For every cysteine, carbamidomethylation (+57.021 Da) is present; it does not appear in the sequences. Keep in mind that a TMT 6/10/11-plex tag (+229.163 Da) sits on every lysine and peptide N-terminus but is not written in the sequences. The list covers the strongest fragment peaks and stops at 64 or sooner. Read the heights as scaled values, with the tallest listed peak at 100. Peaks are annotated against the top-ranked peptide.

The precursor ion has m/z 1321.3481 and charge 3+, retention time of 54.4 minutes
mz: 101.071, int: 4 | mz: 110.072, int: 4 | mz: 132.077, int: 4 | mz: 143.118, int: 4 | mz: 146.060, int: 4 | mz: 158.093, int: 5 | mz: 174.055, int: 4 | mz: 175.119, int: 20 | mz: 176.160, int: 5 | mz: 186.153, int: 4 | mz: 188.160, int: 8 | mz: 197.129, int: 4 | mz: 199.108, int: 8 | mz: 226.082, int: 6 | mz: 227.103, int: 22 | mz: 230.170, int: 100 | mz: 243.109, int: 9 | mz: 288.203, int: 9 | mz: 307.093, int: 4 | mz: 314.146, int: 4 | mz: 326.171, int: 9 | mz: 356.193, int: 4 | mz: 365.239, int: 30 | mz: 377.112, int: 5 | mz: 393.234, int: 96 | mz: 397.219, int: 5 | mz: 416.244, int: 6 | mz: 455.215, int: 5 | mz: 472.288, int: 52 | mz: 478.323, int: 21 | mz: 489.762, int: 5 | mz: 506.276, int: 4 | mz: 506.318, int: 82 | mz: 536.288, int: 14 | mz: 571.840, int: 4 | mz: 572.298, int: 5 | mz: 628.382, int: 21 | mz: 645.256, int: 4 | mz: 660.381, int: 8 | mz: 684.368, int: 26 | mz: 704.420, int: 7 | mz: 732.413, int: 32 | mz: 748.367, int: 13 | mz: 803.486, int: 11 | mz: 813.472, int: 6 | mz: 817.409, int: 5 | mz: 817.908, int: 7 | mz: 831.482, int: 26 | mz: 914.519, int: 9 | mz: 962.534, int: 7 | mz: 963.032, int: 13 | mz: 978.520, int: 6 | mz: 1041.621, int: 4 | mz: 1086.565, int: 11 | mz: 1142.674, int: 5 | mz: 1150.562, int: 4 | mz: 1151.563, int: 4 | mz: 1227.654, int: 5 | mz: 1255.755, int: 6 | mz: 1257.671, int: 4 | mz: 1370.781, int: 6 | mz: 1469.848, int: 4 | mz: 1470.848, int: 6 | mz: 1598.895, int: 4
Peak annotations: y1 +R at 175.119, y2 +I at 288.203, y4 +M[+15.9949]T at 536.288, y6 +PD at 748.367, y9(2+) +ITK at 660.381, b1 +Y at 393.234, b2 +L at 506.318, b4 +PE at 732.413, b5 +V at 831.482, b6 +M[+15.9949] at 978.520, b8 +GD at 1150.562, y1-17 at 158.093, y4-64 at 472.288, y6-64 at 684.368, y7-64 at 1041.621, y8-64 at 1142.674, y9-64 at 1255.755, y9-64(2+) at 628.382, y10-64 at 1370.781, y11-64 at 1469.848, y12-64 at 1598.895, b5-18 at 813.472, b6-64 at 914.519, b8-64 at 1086.565, a1 at 365.239, a2 at 478.323, a4 at 704.420, a5 at 803.486, int(PE-28) at 199.108, int(PE) at 227.103, int(NQ) at 243.109, int(ANQ) at 314.146, int(PEV) at 326.171, int(NQI) at 356.193, int(M[+15.9949]GDG) at 377.112, int(PEVE) at 455.215, int(PEVM[+15.9949]GD) at 645.256, imm Q at 101.071, cleaved tag at 230.170, b8+i at 1151.563, y11-64+i at 1470.848
Assignment: YLPEVM[+15.9949]GDGLANQINNPEVEVDITKPDM[+15.9949]TIR
Conf.: 90%
Modifications: oxidation on M6 and oxidation on M28
Chemical formula: C166[13C]8H283N41[15N]2O57S2
Calculated mass: 3961.0219 Da
Explained intensity: 86%
Cleavages seen: 11 of 30
Organism: Mus musculus
Measured neutral mass: 3961.022 Da
Order not shown by the fragments: P3-E4, G7-D8, G9-D22, I23-K25, P26-D27, M28-T29

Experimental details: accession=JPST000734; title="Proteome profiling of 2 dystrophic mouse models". The sample is from Mus musculus. Conditions of this sample: strain: C57BL/6 background; material: tibialis anterior muscle; health: mixed: healthy and Duchenne muscular dystrophy models; multiplexed genotypes: wild type, mdx, mdx52 (3 mice each); fraction: IEF fraction 14. Protease: trypsin. Precursors were fragmented using HCD; instrument: Q Exactive.